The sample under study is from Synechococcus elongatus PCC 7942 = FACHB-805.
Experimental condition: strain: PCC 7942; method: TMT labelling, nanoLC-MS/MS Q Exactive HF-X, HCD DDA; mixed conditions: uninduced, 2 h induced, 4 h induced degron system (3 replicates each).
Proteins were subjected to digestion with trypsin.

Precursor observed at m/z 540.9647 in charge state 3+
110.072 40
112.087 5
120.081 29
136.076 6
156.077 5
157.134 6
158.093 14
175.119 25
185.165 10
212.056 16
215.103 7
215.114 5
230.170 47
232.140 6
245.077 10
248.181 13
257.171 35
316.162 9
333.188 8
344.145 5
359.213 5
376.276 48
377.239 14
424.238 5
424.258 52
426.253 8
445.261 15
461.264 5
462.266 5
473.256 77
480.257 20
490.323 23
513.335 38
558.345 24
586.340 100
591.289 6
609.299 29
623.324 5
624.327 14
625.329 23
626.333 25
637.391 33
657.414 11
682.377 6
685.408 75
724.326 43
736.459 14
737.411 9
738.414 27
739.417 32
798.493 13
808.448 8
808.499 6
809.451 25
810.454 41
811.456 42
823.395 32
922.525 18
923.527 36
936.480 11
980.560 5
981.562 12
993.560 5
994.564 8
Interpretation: [+229.1629]-GGEIVIVDEFTGR
Assignment confidence: 0.99
Modified residues: a TMT 6/10/11-plex tag on the N-terminus
Monoisotopic mass: 1619.8722 Da
Precursor mass error: +0.1 ppm
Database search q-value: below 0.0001
Source protein: Protein translocase subunit SecA (secA, Q55357)
Protein positions: 325-337
Species: Synechococcus elongatus
Neutral mass: 1619.872 Da
Identified fragments:
112.087 imm(R-NH3)
120.081 imm(F)
158.093 y1-NH3
175.119 y1
215.114 y2-NH3
230.170 whole tag
232.140 y2
316.162 y3-NH3
333.188 y3
344.145 VDE internal
445.261 a3
473.256 b3
480.257 y4
558.345 a4
586.340 b4
591.289 y5-H2O
609.299 y5
657.414 a5
685.408 b5
724.326 y6
798.493 b6
823.395 y7
936.480 y8
Likely co-fragmented peptide: [+229.1629]-FLFVADAIHK[+229.1629], charge 3, m/z 540.33; its peaks: y1 376.276, b2 490.323, y2 513.335, b3 637.391, b4 736.459, b6 922.525, b7 993.560